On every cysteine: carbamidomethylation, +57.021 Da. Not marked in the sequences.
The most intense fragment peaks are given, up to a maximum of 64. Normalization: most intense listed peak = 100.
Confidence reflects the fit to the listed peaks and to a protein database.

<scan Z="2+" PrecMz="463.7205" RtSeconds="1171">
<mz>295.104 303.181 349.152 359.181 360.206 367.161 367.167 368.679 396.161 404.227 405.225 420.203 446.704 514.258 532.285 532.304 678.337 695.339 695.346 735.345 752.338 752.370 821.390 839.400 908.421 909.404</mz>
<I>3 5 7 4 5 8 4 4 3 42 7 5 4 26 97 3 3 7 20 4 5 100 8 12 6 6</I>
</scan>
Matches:
* SSGYQTAGR (almost certain, 99%)
PTMs: none
Calculated monoisotopic mass: 925.4254 Da
Mass error: +1.2 ppm
Matched intensity: 75%
Bonds covered: 6 of 8
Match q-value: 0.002
Precursor neutral mass: 925.426 Da
Residues whose order the peaks leave open: A7-R9
Peak identities:
303.181 → y3
349.152 → internal GYQ
404.227 → y4
420.203 → y8^2
532.285 → y5
695.346 → y6
735.345 → y7-NH3
752.370 → y7
821.390 → y8-H2O
839.400 → y8

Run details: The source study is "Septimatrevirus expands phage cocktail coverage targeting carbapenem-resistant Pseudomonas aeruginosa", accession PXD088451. Proteins were digested with trypsin. Acquisition instrument: timsTOF HT.